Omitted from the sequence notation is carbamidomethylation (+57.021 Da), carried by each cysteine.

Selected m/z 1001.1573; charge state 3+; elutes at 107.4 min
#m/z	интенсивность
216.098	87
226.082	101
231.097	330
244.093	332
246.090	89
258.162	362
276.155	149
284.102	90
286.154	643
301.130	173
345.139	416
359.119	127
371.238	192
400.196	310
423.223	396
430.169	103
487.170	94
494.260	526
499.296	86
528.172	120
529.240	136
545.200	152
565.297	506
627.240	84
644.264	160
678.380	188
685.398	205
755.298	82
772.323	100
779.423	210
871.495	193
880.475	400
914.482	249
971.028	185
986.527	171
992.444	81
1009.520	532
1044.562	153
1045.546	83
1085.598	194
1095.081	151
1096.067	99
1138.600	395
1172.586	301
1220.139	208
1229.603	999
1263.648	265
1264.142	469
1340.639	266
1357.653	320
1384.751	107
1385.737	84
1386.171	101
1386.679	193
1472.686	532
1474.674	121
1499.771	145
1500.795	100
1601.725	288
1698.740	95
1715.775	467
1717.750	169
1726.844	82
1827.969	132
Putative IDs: {"TENMSYSTFITNLDNGKVDSVSVQPVR": "near certain"}
Mods: none | Theoretical neutral mass: 3000.4499 Da | Share of listed intensity explained: 32% | Source protein: ATP-dependent zinc metalloprotease FtsH (ftsH, A0ABN3ZFS3) | Organism: Bacillus atrophaeus | Neutral mass: 3000.450 Da | Residues the ladder does not order: T1-E2, T11-L13, N15-K17, S20-V21, S22-V23, P25-R27
Fragment ions: y23++ isotope (1264.142), b3 (345.139), y21++ (1138.600), b2 (231.097), y23++ (1263.648), y17++ (914.482), y22++ (1220.139), y6 (685.398), y10 (1085.598), y8 (871.495), y25++ isotope (1386.679), y3 (371.238), y18++ (971.028), y9 (986.527), y19++ (1044.562), b5-H2O (545.200), y20++ (1095.081), y14 (1499.771), y17 (1827.969), y13 (1384.751), y25++ (1386.171), y4 (499.296)
Probably co-isolated: VWNEDQGYETTLAAFEK, 2+, precursor 1000.96. Ions: y2 (276.155), b2 (286.154), b3 (400.196), y3 (423.223), y4 (494.260), b4 (529.240), y5 (565.297), b5 (644.264), y6 (678.380), b6 (772.323), y8 (880.475), y9 (1009.520), y10 (1172.586), y11 (1229.603), y13 (1472.686), y14 (1601.725), y15 (1715.775)

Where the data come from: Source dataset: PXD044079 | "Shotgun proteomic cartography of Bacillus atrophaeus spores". Sample origin: Bacillus atrophaeus ATCC 9372. Sample conditions: strain: ATCC 9372; material: spores; extract: SDS-PAGE single band, trypsin digest. Proteolysis was carried out with trypsin. The instrument in this experiment was Q Exactive HF.